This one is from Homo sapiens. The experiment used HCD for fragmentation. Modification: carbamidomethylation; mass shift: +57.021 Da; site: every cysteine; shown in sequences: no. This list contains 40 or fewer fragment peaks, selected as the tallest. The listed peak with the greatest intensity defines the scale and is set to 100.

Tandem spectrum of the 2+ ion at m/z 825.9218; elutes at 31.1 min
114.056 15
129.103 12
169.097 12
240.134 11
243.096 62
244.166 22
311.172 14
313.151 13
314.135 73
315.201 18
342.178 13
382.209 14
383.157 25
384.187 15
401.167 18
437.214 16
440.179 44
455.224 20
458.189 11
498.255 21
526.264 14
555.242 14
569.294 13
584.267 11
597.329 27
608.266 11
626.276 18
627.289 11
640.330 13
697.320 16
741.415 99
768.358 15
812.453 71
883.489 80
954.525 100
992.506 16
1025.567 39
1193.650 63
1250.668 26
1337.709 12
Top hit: [Acetyl]-AEASGPAAAAAPSLEAPK
Estimated probability: 0.99
Mods: acetylation on the N-terminus
Theoretical neutral mass: 1649.8261 Da
Error: +1.8 ppm
Explained intensity: 87%
Organism: Homo sapiens
Identified fragments: 954.525 [y10] | 741.415 [y7] | 883.489 [y9] | 314.135 [b3] | 812.453 [y8] | 1193.650 [y13] | 243.096 [b2] | 440.179 [b5-H2O] | 1025.567 [y11] | 597.329 [y13(2+)] | 1250.668 [y14] | 383.157 [b4-H2O] | 244.166 [y2] | 498.255 [internal-PSLEA] | 315.201 [y3] | 401.167 [b4] | 626.276 [b7] | 697.320 [b8] | 114.056 [b1] | 768.358 [b9] | 382.209 [internal-PAAAA] | 555.242 [b6] | 311.172 [internal-PAAA] | 313.151 [internal-ASGP] | 129.103 [y1-H2O] | 169.097 [internal-PA] | 1337.709 [y15] | 240.134 [internal-PAA] | 458.189 [b5] | 608.266 [b7-H2O]